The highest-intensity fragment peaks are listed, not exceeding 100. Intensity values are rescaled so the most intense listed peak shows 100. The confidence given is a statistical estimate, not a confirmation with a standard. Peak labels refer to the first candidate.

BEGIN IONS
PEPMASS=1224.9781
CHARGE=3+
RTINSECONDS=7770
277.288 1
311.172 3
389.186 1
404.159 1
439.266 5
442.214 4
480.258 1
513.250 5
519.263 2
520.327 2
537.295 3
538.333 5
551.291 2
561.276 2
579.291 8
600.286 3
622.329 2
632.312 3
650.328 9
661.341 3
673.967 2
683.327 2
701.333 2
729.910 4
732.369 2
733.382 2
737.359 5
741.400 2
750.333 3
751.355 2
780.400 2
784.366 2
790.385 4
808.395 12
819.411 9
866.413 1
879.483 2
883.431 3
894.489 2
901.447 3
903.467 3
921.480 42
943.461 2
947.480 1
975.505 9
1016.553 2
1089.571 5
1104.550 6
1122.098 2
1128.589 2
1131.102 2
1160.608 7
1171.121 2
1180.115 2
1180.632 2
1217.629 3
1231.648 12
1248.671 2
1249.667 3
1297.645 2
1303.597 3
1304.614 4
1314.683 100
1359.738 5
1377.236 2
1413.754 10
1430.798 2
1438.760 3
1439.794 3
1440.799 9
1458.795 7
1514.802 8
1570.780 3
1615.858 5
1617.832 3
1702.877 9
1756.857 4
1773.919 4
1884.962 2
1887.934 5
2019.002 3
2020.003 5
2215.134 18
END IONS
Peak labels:
519.263 → y4
661.341 → y6 +AA
819.411 → y8 +SA
975.505 → y10 +GV
1104.550 → y11 +E
1217.629 → y12 +I
1314.683 → y13 +P
1413.754 → y14 +V
1514.802 → y15 +T
1615.858 → y16 +T
1702.877 → y17 +S
1773.919 → y18 +A
2019.002 → y20 +MN
2215.134 → y22 +PV
579.291 → b6
650.328 → b7 +A
737.359 → b8 +S
808.395 → b9 +A
921.480 → b10 +L
1089.571 → b12 +PA
1160.608 → b13 +A
1231.648 → b14 +A
1359.738 → b15 +K
1458.795 → b16 +V
729.910 → b16²⁺
1180.115 → b25²⁺
901.447 → y9-NH3
1297.645 → y13-NH3
561.276 → b6-H2O
632.312 → b7-H2O
790.385 → b9-H2O
903.467 → b10-H2O
1440.799 → b16-H2O
1171.121 → b25-H2O²⁺
551.291 → a6
622.329 → a7
780.400 → a9
311.172 → int PAAA
404.159 → int MNAS
439.266 → int PAAAK
442.214 → int PVMN
513.250 → int PVMNA
538.333 → int PAAAKV
600.286 → int PVMNAS
2020.003 → y20+i
Peptide matches: {"LGPSSHASALPAAAKVPVMNASTTVPIEGVSAAASWAR": "99%"}
Modifications: none | Chemical formula: C161H262N46O50S | Calculated monoisotopic mass: 3671.9094 Da | Mass error: +0.8 ppm | Explained intensity: 81% | Bonds covered: 23 of 37 | Observed mass: 3671.912 Da

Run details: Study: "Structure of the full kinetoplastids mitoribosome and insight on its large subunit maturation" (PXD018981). The study covers Leishmania tarentolae and Trypanosoma cruzi cruzi. Digestion enzyme: trypsin. The mass spectrometer used was Q Exactive, with HCD as the fragmentation method.